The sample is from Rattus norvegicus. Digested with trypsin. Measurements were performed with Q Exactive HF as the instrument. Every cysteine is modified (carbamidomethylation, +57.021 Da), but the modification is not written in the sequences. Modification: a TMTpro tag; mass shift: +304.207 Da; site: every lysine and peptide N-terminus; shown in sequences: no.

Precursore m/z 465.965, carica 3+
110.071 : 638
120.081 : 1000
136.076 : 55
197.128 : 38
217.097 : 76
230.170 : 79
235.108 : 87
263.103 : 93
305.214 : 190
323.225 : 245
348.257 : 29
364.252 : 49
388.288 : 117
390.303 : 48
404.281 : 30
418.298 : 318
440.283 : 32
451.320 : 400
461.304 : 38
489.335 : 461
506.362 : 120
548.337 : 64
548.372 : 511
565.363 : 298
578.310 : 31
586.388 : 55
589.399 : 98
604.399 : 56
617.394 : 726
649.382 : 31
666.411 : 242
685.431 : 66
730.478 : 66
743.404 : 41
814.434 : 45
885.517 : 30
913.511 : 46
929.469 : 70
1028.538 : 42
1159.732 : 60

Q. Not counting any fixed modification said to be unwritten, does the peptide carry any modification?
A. The answer is no.

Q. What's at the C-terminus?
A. Lysine, i.e. K.

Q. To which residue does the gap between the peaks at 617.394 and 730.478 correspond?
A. The residue matching the gap of 113.084 is leucine or isoleucine (L/I), residue mass 113.084.

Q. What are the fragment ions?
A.
mz,ion
451.320,y_1 +K
565.363,y_2 +N
666.411,y_3 +T
418.298,b_1 +L
489.335,b_2 +A
617.394,b_3 +Q
730.478,b_4 +I
548.337,y_2-NH3
649.382,y_3-NH3
390.303,a_1
589.399,a_3
305.214,tag ion

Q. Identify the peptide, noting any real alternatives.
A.
- LAQITNK, 0.99

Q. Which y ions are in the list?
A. y1, y2 and y3.

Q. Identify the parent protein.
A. Intraflagellar transport 52 (Ift52, D4A5T7), residues 385 to 391.

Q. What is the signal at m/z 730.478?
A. The peak at m/z 730.478 is assigned to b_4, which represents the first 4 residues (LAQI), charge 1+.